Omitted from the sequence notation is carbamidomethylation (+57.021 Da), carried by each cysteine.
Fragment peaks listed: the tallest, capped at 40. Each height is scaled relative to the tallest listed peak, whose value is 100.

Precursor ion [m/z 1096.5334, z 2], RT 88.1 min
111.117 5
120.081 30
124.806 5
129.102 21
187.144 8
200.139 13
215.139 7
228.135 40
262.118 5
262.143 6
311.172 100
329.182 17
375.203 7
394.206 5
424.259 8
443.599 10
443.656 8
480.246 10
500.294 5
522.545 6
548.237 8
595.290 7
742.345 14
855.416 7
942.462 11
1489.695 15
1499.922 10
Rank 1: NLTLFNPSFTDSLFDAFDK (confidence 90%)
Modified residues: none | Elemental formula: C102H146N22O32 | Monoisotopic mass: 2191.0474 Da | Matched intensity: 84% | Bond coverage: 8 of 18 | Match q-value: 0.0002 | From protein: Hsp20/alpha crystallin family protein (FUT82_15025, A0A0B7GWC2) | Measured neutral mass: 2191.052 Da
Peak labels: {"immonium F": 120.081, "y1-H2O": 129.102, "internal LT-CO": 187.144, "a2": 200.139, "internal LT": 215.139, "b2": 228.135, "internal FN": 262.118, "y2": 262.143, "b3-H2O": 311.172, "b3": 329.182, "internal LFN": 375.203, "b4-H2O": 424.259, "y4": 480.246, "internal PSFTD": 548.237, "y6": 742.345, "y7": 855.416, "y8": 942.462, "y13": 1489.695}

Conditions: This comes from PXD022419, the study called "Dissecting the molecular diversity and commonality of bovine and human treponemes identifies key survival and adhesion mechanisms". Sample details: material: cell pellet. The enzyme used for digestion was trypsin. Source instrument: Q Exactive.